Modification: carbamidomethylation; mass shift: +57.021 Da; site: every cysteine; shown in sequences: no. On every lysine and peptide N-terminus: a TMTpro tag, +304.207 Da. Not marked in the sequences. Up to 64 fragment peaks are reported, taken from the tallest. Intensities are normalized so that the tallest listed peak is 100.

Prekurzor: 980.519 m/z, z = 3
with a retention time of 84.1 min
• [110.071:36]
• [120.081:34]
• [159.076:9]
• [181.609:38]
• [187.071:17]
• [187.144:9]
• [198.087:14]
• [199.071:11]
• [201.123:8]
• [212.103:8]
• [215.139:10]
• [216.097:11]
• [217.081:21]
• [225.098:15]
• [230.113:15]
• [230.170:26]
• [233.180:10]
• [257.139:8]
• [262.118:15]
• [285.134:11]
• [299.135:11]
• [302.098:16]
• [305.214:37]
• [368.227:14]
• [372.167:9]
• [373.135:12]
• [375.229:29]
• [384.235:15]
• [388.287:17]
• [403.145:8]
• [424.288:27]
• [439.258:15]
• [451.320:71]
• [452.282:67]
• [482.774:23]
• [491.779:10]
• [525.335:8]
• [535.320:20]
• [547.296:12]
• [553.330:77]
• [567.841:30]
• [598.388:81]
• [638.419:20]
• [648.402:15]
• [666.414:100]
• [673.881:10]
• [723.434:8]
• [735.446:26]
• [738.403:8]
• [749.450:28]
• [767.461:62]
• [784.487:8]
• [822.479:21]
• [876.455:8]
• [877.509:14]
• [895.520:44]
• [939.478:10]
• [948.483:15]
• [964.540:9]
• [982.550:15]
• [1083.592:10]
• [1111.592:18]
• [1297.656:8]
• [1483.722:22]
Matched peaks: 451.32: y1; 598.39: y2; 735.45: y3; 368.23: y3²⁺; 822.48: y4; 1083.59: y6; 452.28: b1; 553.33: b2; 666.41: b3; 767.46: b4; 895.52: b5; 982.55: b6; 1111.59: b7; 1297.66: b9; 1483.72: b11; 535.32: b2-H2O; 648.40: b3-H2O; 749.45: b4-H2O; 877.51: b5-H2O; 964.54: b6-H2O; 424.29: a1; 525.34: a2; 638.42: a3; 159.08: int. AD-CO; 187.07: int. AD; 187.14: int. TL-CO; 198.09: int. QS-H2O; 199.07: int. SE-H2O; 212.10: int. TQ-H2O; 215.14: int. TL; 216.10: int. QS; 217.08: int. SE; 225.10: int. SH; 230.11: int. TQ; 257.14: int. HF-CO; 262.12: int. FN; 285.13: int. HF; 302.10: int. DAD; 372.17: int. FSH; 373.14: int. ADAD; 403.15: int. SEAD; 110.07: Imm-H; 120.08: Imm-F; 305.21: cleaved tag
Assignment: FTLTQSEADADILFNFSHFK
Estimated confidence: very strong, 99%
Modifications: only the fixed ones | Calculated mass: 2938.5362 Da | Matched intensity: 78% | Bonds covered: 14 of 19 | Residues the ladder does not order: A8-D9, A10-D11, I12-F14, N15-F16

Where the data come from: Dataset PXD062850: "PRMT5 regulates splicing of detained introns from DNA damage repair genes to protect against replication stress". Species sampled: Homo sapiens. Sample conditions: material: Merkel cell carcinoma cells. Digest: trypsin. MS2 spectra: HCD, acquired on Orbitrap Eclipse.